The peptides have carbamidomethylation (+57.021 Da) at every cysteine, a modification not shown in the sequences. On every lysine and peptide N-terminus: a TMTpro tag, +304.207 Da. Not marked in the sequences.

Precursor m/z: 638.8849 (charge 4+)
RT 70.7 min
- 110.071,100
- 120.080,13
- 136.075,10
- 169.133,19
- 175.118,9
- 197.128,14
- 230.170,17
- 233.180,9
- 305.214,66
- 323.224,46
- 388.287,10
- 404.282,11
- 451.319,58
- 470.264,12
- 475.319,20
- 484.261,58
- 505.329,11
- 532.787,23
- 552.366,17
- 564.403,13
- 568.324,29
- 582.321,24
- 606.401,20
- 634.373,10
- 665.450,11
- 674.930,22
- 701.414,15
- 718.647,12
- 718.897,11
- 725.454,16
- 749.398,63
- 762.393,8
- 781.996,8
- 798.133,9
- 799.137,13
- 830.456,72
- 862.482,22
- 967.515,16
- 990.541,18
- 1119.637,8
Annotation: 451.319 y1 +K; 552.366 y2 +T; 665.450 y3 +I; 606.401 y5(2+) +NK; 674.930 y6(2+) +H; 725.454 y7(2+) +T; 781.996 y8(2+) +L; 505.329 b2 +SL; 634.373 b3 +E; 749.398 b4 +D; 862.482 b5 +L; 990.541 b6 +Q; 110.071 H immonium; 305.214 intact tag
Suggested sequence: SLEDLQLTHNKITK [secure]
Chemical formula: C95[13C]21H197N23[15N]6O33; Error: -2.0 ppm; Matched intensity: 47%; Cleavages seen: 11 of 13; Protein's organism: Homo sapiens; Neutral mass: 2551.510 Da

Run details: Derived from Homo sapiens. Proteins were proteolysed with trypsin. Acquisition: HCD on Orbitrap Exploris 480.